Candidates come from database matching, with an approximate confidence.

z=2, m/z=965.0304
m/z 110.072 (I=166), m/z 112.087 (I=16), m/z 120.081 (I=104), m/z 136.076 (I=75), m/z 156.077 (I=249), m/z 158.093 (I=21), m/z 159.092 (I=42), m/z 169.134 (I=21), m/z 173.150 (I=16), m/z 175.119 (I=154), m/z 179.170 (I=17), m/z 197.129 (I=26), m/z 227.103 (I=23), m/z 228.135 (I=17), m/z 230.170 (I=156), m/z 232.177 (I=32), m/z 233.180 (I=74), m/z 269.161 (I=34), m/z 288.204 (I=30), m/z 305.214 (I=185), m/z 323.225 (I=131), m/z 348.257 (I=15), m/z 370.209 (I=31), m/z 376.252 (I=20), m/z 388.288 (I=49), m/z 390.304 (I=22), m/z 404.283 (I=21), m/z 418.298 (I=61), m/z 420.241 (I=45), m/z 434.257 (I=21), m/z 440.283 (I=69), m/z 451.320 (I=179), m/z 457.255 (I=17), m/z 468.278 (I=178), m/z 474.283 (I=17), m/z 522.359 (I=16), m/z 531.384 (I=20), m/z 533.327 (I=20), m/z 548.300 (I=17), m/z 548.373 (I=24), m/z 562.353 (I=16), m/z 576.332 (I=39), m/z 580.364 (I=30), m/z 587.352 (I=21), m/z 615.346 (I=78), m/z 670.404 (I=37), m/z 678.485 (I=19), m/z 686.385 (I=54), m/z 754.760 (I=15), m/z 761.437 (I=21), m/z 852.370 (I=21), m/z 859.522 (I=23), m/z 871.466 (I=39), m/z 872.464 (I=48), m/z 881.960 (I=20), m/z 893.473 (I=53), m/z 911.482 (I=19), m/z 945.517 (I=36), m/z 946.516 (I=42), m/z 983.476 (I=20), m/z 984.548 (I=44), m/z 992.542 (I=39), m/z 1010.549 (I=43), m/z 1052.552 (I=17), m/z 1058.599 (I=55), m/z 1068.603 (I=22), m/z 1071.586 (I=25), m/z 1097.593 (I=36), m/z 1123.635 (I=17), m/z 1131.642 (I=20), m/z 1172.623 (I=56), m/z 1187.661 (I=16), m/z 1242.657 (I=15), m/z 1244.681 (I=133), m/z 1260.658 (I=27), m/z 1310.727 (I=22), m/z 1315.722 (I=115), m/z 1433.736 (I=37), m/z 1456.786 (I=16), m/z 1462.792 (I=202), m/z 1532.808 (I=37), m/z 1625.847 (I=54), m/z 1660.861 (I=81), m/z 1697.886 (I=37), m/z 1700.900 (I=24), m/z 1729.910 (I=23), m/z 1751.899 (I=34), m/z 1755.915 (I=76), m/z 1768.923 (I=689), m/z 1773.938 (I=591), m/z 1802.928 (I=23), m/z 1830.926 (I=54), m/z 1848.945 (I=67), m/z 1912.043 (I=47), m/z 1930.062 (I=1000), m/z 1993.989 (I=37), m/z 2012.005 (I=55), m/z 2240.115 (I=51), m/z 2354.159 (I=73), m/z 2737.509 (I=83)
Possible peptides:
* (+304.21)-YFAGQISTSPVWLR | almost certain
Modifications: a TMTpro tag on the N-terminus
Molecular formula: C85[13C]7H138N20[15N]2O23
Calculated monoisotopic mass: 1928.0481 Da
Error: -0.9 ppm
Backbone bonds with an ion: 11 of 13
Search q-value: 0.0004
Protein: RNA polymerase II subunit B1 CTD phosphatase RPAP2 homolog (RPAP2, A0A9F2WER2)
Protein's organism: Python bivittatus
Explained peaks:
ion	m/z
immonium R-NH3	112.087
immonium F	120.081
immonium Y	136.076
y1-NH3	158.093
immonium W	159.092
y1	175.119
y2	288.204
intact tag	305.214
a1	440.283
y3-NH3	457.255
b1	468.278
y3	474.283
a2	587.352
b2	615.346
y5	670.404
b3	686.385
b5	871.466
y8	945.517
y8 iso1	946.516
b6	984.548
y9	1058.599
b7	1071.586
b8	1172.623

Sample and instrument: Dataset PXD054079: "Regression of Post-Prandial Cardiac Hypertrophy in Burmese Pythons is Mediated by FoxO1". Sample from Python bivittatus. Conditions of this sample: material: heart ventricle tissue; mixed: pooled feeding timepoints (TMT multiplex). Digestion of the proteins employed trypsin. Acquisition instrument: Q Exactive HF-X. Fragments with a clear isotope pattern were recalculated as singly charged ions.